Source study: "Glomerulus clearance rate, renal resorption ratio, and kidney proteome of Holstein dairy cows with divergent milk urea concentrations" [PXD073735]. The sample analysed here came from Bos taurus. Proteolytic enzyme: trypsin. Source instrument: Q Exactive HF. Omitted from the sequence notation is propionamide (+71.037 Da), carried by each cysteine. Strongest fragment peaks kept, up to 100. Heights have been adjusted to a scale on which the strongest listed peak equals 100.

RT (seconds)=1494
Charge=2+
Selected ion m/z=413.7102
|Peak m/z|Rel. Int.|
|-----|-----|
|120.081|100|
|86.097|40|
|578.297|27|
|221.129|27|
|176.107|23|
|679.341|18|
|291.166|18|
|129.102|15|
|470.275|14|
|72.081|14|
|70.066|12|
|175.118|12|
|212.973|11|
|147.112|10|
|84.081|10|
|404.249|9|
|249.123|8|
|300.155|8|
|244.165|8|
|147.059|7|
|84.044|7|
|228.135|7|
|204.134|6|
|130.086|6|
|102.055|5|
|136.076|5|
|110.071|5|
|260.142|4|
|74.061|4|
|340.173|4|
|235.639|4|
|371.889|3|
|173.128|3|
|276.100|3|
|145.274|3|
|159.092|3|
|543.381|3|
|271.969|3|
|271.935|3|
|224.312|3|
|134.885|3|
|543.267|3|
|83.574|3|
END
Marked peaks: 147.11 y1 +K, 204.13 y2 +G, 291.17 y3 +S, 404.25 y4 +L, 578.30 y5 +C, 679.34 y6 +T, 340.17 y6²⁺, 249.12 b2 +FT, 129.10 y1-H2O, 130.09 y1-NH3, 221.13 a2, 276.10 internal TC, 74.06 imm. T, 84.08 imm. K-NH3, 86.10 imm. L/I, 120.08 imm. F
ID: FTCLSGK [0.99]
Modifications: only the fixed ones
Chemical formula: C36H59N9O11S
Calculated mass: 825.4055 Da
Share of listed intensity explained: 63%
Cleavages seen: 6 of 6
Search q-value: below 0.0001
Source protein: Low-density lipoprotein receptor-related protein 2 (LRP2, F1N6H1)
Residues: 2700-2706
Observed mass: 825.406 Da